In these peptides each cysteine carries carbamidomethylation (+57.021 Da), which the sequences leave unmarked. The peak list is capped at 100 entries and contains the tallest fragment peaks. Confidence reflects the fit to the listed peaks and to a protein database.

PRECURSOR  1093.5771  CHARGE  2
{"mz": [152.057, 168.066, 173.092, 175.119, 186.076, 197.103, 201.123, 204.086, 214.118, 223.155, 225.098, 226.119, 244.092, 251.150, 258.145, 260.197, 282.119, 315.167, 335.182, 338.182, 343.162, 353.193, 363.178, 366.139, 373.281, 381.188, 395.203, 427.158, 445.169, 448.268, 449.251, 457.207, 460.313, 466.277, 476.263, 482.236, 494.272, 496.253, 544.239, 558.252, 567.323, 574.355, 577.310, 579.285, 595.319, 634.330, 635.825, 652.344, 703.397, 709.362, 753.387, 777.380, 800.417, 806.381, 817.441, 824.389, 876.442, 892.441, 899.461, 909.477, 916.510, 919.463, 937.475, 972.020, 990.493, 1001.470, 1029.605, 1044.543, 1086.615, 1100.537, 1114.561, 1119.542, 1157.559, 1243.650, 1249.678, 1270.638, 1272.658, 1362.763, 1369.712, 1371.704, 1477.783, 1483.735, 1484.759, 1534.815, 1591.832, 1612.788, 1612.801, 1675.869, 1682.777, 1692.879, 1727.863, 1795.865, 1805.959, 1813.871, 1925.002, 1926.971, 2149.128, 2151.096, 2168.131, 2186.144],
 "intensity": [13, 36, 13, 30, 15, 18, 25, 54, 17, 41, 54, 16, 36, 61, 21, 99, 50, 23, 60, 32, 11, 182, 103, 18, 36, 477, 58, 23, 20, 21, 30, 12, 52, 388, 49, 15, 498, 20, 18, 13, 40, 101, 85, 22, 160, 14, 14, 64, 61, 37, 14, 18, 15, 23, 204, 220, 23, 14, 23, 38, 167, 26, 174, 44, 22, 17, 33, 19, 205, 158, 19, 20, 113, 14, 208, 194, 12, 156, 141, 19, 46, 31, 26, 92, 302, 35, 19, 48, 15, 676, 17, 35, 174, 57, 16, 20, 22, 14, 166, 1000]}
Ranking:
  VGSHITGGDIYGIVNENSLIK (99%)
Formula: C96H156N26O32 | Calculated monoisotopic mass: 2185.1379 Da | Mass error: +0.8 ppm | Species: Mus musculus | Neutral mass: 2185.140 Da
Peak labels: y2 = 260.197; y3 = 373.281; y4 = 460.313; y5 = 574.355; y6 = 703.397; y7 = 817.441; y8 = 916.510; y10 = 1086.615; y11 = 1249.678; y12 = 1362.763; y13 = 1477.783; y14 = 1534.815; y15 = 1591.832; y16 = 1692.879; y17 = 1805.959; y18++ = 972.020; b4 = 381.188; b5 = 494.272; b6 = 595.319; b7 = 652.344; b8 = 709.362; b9 = 824.389; b10 = 937.475; b11 = 1100.537; b12 = 1157.559; b12++ = 579.285; b13 = 1270.638; b13++ = 635.825; b14 = 1369.712; b16 = 1612.801; b18 = 1813.871; b19 = 1926.971; y7-NH3 = 800.417; y18-H2O = 1925.002; b3-H2O = 226.119; b4-H2O = 363.178; b5-H2O = 476.263; b6-H2O = 577.310; b7-H2O = 634.330; b9-H2O = 806.381; b10-H2O = 919.463; b18-H2O = 1795.865; a4 = 353.193; a5 = 466.277; a6 = 567.323; a10 = 909.477; precursor = 2186.144; internal SH-CO = 197.103; internal SL = 201.123; internal VN = 214.118; internal HI-CO = 223.155; internal SH = 225.098; internal NE = 244.092; internal HI = 251.150; internal GSH = 282.119; internal NSL = 315.167; internal SHI = 338.182; internal VNE = 343.162; internal GSHI = 395.203; internal NENS = 445.169; internal VNEN = 457.207

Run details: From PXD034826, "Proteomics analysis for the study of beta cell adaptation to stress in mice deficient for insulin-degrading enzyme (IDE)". Species of origin: Mus musculus. Experimental condition: strain: NOD; material: pancreatic islets. Digestion enzyme: trypsin. Instrument = timsTOF. Fragment peaks have been charge-reduced to 1+ wherever their charge could be determined.